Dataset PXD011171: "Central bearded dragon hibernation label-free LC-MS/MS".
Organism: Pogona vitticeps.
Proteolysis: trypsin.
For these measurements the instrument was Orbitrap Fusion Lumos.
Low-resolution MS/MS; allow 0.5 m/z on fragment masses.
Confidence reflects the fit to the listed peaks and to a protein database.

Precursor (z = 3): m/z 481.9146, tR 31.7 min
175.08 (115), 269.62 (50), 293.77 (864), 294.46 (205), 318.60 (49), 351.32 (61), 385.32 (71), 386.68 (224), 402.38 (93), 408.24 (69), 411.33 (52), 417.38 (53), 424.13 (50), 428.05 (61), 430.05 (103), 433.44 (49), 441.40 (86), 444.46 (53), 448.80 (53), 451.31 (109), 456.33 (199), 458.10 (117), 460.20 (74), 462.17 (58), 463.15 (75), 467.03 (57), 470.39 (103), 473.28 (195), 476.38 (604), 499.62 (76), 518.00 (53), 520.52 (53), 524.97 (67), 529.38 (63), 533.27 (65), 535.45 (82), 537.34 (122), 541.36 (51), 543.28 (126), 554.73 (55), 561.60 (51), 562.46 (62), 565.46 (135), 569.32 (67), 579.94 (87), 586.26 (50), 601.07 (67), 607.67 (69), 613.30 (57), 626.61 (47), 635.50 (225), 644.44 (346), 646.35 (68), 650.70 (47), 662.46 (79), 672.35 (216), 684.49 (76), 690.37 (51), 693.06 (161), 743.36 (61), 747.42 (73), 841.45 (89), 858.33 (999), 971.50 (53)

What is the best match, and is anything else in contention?
REQEEADIAARR - secure

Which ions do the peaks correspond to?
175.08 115 y1
269.62 50 unknown
293.77 864 y5(2+)
294.46 205 unknown
318.60 49 unknown
351.32 61 y6(2+)
385.32 71 unknown
386.68 224 y7(2+)
402.38 93 y3
408.24 69 unknown
411.33 52 unknown
417.38 53 unknown
424.13 50 unknown
428.05 61 unknown
430.05 103 y11(3+) or b7(2+)
433.44 49 unknown
441.40 86 unknown
444.46 53 unknown
448.80 53 unknown
451.31 109 y8(2+)
456.33 199 y4-NH3
458.10 117 unknown
460.20 74 unknown
462.17 58 unknown
463.15 75 unknown
467.03 57 unknown
470.39 103 unknown
473.28 195 y4
476.38 604 unknown
499.62 76 unknown
518.00 53 unknown
520.52 53 unknown
524.97 67 unknown
529.38 63 unknown
533.27 65 unknown
535.45 82 unknown
537.34 122 unknown
541.36 51 unknown
543.28 126 b4
554.73 55 unknown
561.60 51 unknown
562.46 62 unknown
565.46 135 unknown
569.32 67 y5-NH3
579.94 87 y10(2+)
586.26 50 unknown
601.07 67 unknown
607.67 69 unknown
613.30 57 unknown
626.61 47 unknown
635.50 225 b11(2+) or y11-H2O(2+)
644.44 346 y11(2+)
646.35 68 unknown
650.70 47 unknown
662.46 79 unknown
672.35 216 b5
684.49 76 unknown
690.37 51 unknown
693.06 161 unknown
743.36 61 b6
747.42 73 unknown
841.45 89 unknown
858.33 999 b7
971.50 53 b8

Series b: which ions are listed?
b4, b5, b6, b7 and b8.

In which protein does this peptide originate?
Sorbin and SH3 domain-containing protein 1 isoform X1 (SORBS1, A0ABM5FZZ8), residues 1497 to 1508.